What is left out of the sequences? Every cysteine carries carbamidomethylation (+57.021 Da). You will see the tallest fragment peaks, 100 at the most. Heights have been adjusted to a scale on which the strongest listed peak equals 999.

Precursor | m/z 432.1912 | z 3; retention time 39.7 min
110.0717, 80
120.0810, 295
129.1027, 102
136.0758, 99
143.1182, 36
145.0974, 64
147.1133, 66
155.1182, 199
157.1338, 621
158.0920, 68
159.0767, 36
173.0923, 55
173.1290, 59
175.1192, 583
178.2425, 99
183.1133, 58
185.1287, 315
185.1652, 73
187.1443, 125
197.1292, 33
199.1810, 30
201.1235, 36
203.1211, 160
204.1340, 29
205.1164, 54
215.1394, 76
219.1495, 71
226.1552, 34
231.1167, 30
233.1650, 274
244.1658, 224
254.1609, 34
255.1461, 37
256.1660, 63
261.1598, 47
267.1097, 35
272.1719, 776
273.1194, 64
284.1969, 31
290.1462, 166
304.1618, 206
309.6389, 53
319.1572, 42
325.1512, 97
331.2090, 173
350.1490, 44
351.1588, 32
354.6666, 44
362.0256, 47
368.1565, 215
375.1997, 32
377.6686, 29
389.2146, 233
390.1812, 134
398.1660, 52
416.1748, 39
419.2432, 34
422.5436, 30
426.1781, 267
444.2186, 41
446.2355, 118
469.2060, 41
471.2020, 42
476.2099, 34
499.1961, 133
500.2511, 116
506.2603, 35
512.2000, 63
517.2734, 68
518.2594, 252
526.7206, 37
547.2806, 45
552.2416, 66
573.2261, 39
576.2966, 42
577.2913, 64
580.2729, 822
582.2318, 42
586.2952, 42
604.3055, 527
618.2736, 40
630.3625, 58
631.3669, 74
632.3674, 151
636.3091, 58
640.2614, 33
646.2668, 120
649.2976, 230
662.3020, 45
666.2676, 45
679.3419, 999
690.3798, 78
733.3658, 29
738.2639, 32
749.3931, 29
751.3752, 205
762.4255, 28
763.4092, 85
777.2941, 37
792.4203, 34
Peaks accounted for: 110.0717 [immonium H]; 120.0810 [immonium F]; 158.0920 [y1-NH3]; 175.1192 [y1]; 273.1194 [y2-NH3]; 290.1462 [y2]; 325.1512 [y5²⁺]; 350.1490 [b3-H2O]; 368.1565 [b3]; 389.2146 [y3]; 416.1748 [int HMF]; 471.2020 [a4]; 499.1961 [b4]; 500.2511 [y4-H2O]; 518.2594 [y4]; 618.2736 [a5]; 646.2668 [b5]; 649.2976 [y5]
Match: TEHMFMQ(deam)VDR (prob. 98%)
Modified residues: deamidation on Q7
Bonds covered: 7 of 9
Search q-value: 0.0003
Precursor neutral mass: 1293.552 Da
Stretches of unproven order: T1-H3

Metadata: Source species: Moorella thermoacetica ATCC 39073. Enzyme used for proteolysis: trypsin. Which instrument and fragmentation? Orbitrap Fusion Lumos and HCD.